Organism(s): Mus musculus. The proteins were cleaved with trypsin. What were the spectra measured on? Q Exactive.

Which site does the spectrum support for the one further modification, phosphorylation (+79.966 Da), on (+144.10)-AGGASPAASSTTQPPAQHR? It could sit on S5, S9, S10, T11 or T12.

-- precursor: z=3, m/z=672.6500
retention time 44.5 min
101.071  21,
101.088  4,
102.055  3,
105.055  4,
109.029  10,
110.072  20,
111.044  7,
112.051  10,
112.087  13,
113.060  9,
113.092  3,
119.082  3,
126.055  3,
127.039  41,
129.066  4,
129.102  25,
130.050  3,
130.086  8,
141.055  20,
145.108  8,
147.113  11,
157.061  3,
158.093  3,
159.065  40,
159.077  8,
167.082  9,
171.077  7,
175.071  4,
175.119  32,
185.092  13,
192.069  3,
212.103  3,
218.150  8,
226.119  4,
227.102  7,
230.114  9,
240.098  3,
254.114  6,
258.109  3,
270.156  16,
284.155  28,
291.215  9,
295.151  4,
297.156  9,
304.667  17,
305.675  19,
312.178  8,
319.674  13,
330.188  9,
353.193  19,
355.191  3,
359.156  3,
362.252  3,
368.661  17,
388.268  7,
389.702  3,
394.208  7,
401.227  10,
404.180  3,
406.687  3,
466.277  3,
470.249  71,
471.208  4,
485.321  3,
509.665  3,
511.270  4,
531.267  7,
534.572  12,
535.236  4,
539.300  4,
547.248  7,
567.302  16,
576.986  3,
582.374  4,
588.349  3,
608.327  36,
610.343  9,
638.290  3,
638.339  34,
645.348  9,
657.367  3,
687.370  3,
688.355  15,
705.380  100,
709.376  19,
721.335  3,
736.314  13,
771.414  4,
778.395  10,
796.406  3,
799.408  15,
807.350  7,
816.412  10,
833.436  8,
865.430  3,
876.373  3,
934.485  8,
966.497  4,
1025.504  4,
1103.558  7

Result: site S5, (+144.10)-AGGAS(+79.97)PAASSTTQPPAQHR. Ion(s) b7 at 736.314 and b8 at 807.350: match for S5, no match for S9. S5 accounts for b7 at 736.314 and b8 at 807.350, which S10 cannot do. Supporting ion data: b7 at 736.314 and b8 at 807.350. Fit: S5, not T11.

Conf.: 99%
Assigned peaks:
immonium Q 101.071
immonium H 110.072
immonium R-17 112.087
immonium R-17 13C 113.092
int. GA 129.066
cleaved tag 145.108
int. SS-18 157.061
y1-17 158.093
int. AS 159.077
int. SS 175.071
y1 175.119
int. TQ-18 212.103
int. QP 226.119
int. TQ 230.114
y2-17 295.151
int. PAQ 297.156
y5^2 304.667
y2 312.178
b3 330.188
y6^2 353.193
int. QPPA 394.208
b4 401.227
b5-98 470.249
y4 511.270
int. PPAQH 531.267
b6-98 567.302
y5 608.327
b7-98 638.339
y6-17 688.355
y6 705.380
b8-98 709.376
b7 736.314
b9-98 796.406
b8 807.350
y7-17 816.412
y7 833.436
b9-18 876.373
y8 934.485